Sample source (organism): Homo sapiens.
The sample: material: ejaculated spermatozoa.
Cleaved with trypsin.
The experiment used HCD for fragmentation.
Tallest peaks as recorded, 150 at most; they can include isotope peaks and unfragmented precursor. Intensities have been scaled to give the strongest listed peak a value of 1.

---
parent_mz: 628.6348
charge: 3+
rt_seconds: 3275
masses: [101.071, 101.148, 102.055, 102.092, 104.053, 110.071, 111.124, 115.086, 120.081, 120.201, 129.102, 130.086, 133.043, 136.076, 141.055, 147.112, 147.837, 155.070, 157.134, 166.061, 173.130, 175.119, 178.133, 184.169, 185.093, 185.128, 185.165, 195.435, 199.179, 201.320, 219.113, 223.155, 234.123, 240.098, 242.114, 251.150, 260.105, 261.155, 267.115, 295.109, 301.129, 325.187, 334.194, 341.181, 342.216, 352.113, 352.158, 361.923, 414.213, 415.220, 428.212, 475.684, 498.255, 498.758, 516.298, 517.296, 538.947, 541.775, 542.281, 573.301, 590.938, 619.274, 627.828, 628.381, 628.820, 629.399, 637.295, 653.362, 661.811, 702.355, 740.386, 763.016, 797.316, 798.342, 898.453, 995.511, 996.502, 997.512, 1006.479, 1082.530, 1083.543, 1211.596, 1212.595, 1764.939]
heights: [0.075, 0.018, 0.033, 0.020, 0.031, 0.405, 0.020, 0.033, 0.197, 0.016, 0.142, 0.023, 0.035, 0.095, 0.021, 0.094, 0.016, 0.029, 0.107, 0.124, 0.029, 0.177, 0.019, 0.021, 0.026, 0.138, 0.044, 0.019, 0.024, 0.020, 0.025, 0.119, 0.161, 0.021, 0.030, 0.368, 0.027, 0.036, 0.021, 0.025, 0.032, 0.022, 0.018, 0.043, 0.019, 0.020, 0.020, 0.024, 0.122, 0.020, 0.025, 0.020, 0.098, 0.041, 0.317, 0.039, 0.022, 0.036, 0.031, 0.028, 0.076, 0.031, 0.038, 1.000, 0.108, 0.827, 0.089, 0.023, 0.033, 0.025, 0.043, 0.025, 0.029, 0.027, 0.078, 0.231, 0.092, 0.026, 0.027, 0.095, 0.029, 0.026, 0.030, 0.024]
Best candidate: LHYMQESPGTSHPMLR, secure
Theoretical neutral mass: 1882.8818 Da | Share of listed intensity explained: 40% | Cleavages seen: 11 of 15 | Protein: Guanine nucleotide exchange protein SMCR8 (SMCR8, Q8TEV9) | Residues: 911-926 | Protein's organism: Homo sapiens
What each peak is: imm(Q) at 101.071 | imm(E) at 102.055 | imm(M) at 104.053 | imm(H) at 110.071 | imm(Y) at 136.076 | y_1 at 175.119 | int. SP at 185.093 | a_2 at 223.155 | int. SPG at 242.114 | b_2 at 251.150 | int. MQ at 260.105 | int. YM-CO at 267.115 | int. YM at 295.109 | int. HY at 301.129 | b_3 at 414.213 | b_3 isotope at 415.220 | y_9²⁺ at 498.255 | y_9²⁺ isotope at 498.758 | y_4 at 516.298 | y_10²⁺ at 541.775 | y_10²⁺ isotope at 542.281 | y_15³⁺ at 590.938 | y_5 at 653.362 | y_12-NH3²⁺ at 661.811 | y_6 at 740.386 | y_8 at 898.453 | y_9 at 995.511 | y_10 at 1082.530 | y_11 at 1211.596 | y_11 isotope at 1212.595